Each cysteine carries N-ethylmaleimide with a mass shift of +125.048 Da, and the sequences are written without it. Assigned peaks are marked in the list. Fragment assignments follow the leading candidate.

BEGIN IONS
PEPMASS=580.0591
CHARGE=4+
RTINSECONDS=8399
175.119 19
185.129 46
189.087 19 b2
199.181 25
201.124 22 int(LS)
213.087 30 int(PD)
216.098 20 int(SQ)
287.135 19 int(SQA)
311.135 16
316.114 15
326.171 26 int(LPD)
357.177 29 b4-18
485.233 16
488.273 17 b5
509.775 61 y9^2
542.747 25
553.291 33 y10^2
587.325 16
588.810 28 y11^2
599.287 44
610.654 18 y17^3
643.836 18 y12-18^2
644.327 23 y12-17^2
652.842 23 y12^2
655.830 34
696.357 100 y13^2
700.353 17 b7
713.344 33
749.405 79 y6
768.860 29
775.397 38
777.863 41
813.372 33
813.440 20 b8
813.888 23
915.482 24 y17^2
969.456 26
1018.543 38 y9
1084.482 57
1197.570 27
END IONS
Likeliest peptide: TSSVLPDLLSQASPATPPRHDK
Chance of being right: 90%
Also possible: none
Monoisotopic mass: 2316.2074 Da

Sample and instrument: The sample derives from Drosophila melanogaster. Conditions of this sample: strain: S2R+; material: cells; genotype: control knockdown (lacZ dsRNA). Proteolysis was carried out with trypsin. Peptides were fragmented with HCD and the spectra were recorded on Q Exactive Plus.